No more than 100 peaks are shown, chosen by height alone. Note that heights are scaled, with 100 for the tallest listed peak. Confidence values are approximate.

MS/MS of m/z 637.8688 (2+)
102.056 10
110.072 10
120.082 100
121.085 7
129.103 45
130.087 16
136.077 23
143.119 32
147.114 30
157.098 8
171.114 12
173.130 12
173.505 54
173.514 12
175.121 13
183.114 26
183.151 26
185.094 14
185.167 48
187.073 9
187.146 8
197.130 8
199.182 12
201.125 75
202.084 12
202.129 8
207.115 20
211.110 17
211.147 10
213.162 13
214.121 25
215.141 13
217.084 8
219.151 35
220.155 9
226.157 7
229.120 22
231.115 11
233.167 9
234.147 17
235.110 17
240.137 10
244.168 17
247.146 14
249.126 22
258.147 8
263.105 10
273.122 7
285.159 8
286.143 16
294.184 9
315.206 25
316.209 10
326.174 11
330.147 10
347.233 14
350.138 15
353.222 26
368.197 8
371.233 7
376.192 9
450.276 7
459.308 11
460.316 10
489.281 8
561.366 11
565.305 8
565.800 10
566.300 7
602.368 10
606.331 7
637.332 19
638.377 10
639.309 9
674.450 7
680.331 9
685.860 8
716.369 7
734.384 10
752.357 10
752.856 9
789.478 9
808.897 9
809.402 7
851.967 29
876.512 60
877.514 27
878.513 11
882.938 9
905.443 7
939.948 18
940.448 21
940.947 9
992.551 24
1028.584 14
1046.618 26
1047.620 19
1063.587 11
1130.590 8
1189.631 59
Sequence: EVGISDLTLLSK (confidence 99%)
Modified residues: none
Elemental formula: C56H99N13O20
Matched intensity: 27%
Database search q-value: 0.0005
Species: Saccharomyces cerevisiae
Measured neutral mass: 1273.723 Da
Order taken from the database: E1-V2, T8-L9
Fragment assignments: [(102.056, "a1"), (129.103, "y1-H2O"), (130.087, "y1-NH3"), (147.114, "y1"), (201.125, "a2"), (202.129, "a2 isotope"), (211.110, "b2-H2O"), (229.120, "b2"), (234.147, "y2"), (258.147, "a3"), (286.143, "b3"), (347.233, "y3"), (561.366, "y5"), (674.450, "y6"), (789.478, "y7"), (876.512, "y8"), (877.514, "y8 isotope"), (878.513, "y8 2nd isotope"), (1046.618, "y10"), (1047.620, "y10 isotope")]

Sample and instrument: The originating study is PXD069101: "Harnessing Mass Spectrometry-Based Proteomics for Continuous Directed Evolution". The sample was prepared from Saccharomyces cerevisiae. Sample details: method: nano C18 LC, Orbitrap Fusion DDA, label-free. The proteins were cleaved with trypsin. Peptide fragmentation: HCD.